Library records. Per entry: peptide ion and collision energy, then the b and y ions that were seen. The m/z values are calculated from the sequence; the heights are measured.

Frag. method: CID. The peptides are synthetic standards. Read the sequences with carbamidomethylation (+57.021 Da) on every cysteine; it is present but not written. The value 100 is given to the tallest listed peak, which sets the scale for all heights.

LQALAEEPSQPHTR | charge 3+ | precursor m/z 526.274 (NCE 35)
822.422 6 = y7+ / 755.393 3 = b7+ /
732.365 3 = y13++ / 725.369 1 = y6+ /
668.336 100 = y12++ / 638.337 1 = y5+ /
632.818 21 = y11++ / 626.351 3 = b6+ /
576.276 24 = y10++ / 540.757 6 = y9++ /
510.278 9 = y4+ / 497.308 3 = b5+ /
476.236 5 = y8++ / 426.271 5 = b4+ /
411.714 13 = y7++ / 313.187 10 = b3+ /
242.150 16 = b2+

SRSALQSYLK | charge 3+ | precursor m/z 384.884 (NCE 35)
638.351 10 = y5+ / 515.294 7 = b5+ /
510.292 23 = y4+ / 503.769 2 = b9++ /
447.227 3 = b8++ / 423.260 3 = y3+ /
402.210 6 = b4+ / 376.221 100 = y6++ /
365.696 15 = b7++ / 331.172 1 = b3+ /
322.180 24 = b6++ / 319.679 10 = y5++ /
260.197 2 = y2+ / 258.150 11 = b5++ /
255.650 1 = y4++ / 244.140 26 = b2+ /
201.608 1 = b4++ / 147.113 2 = y1+

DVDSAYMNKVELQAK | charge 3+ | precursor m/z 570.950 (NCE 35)
896.345 2 = b8+ / 815.499 3 = y7+ /
782.869 3 = b14++ / 782.303 2 = b7+ /
748.874 100 = y13++ / 747.351 2 = b13++ /
691.361 10 = y12++ / 687.404 3 = y6+ /
651.262 6 = b6+ / 647.845 4 = y11++ /
626.779 2 = b11++ / 612.326 6 = y10++ /
588.335 5 = y5+ / 562.258 11 = b10++ /
530.795 2 = y9++ / 512.724 4 = b9++ /
488.199 3 = b5+ / 465.274 2 = y8++ /
459.293 3 = y4+ / 408.253 8 = y7++ /
330.130 2 = b3+ / 294.671 2 = y5++ /
215.103 8 = b2+

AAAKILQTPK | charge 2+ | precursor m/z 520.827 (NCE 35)
898.572 9 = y8+ / 827.535 13 = y7+ /
797.488 20 = b8+ / 699.440 100 = y6+ /
696.440 11 = b7+ / 586.356 77 = y5+ /
568.382 20 = b6+ / 485.308 20 = y9++ /
473.272 14 = y4+ / 455.298 39 = b5+ /
449.790 67 = y8++ / 414.271 33 = y7++ /
345.213 18 = y3+ / 342.214 14 = b4+ /
244.166 23 = y2+ / 214.119 3 = b3+

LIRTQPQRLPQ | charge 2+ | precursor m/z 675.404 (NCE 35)
1203.732 16 = b10+ / 1106.679 9 = b9+ /
993.595 5 = b8+ / 967.532 41 = y8+ /
866.484 8 = y7+ / 837.494 11 = b7+ /
738.426 51 = y6+ / 709.436 1 = b6+ /
641.373 8 = y5+ / 618.862 12 = y10++ /
612.383 37 = b5+ / 602.370 72 = b10++ /
562.320 17 = y9++ / 553.843 54 = b9++ /
513.314 7 = y4+ / 497.301 100 = b8++ /
484.324 8 = b4+ / 433.746 3 = y7++ /
419.251 3 = b7++ / 383.277 30 = b3+ /
369.716 4 = y6++ / 357.213 5 = y3+ /
355.221 3 = b6++ / 321.190 1 = y5++ /
244.129 26 = y2+ / 227.175 5 = b2+